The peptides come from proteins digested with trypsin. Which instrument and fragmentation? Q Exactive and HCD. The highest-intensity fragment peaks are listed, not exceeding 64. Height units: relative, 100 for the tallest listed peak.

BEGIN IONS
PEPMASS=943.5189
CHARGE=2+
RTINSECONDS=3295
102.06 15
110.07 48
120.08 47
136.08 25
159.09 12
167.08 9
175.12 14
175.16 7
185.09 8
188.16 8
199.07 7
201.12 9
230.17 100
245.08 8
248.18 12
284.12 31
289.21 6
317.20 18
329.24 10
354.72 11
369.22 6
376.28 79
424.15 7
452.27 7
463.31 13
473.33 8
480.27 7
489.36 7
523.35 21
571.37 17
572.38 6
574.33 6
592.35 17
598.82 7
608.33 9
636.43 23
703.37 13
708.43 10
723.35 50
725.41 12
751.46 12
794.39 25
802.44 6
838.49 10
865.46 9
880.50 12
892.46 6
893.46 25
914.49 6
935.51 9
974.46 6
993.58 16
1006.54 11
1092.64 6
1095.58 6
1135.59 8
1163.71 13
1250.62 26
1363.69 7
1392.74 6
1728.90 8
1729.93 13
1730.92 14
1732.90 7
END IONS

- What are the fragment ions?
  376.28 y1, 523.35 y2, 636.43 y3, 751.46 y4, 880.50 y5, 993.58 y6, 317.20 b1, 480.27 b2, 608.33 b3, 723.35 b4, 794.39 b5, 893.46 b6, 1006.54 b7, 1135.59 b8, 1250.62 b9, 1363.69 b10, 289.21 a1, 452.27 a2, 245.08 internal-ED, 102.06 imm E, 120.08 imm F, 136.08 imm Y, 230.17 cleaved tag

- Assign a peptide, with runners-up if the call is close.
  [+229.1629]-SYQDAVLEDIFK[+229.1629] [0.99]

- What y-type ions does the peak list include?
  y1, y2, y3, y4, y5 and y6.

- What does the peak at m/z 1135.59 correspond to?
  The ion b8 accounts for m/z 1135.59: the first 8 residues (SYQDAVLE), charge 1+.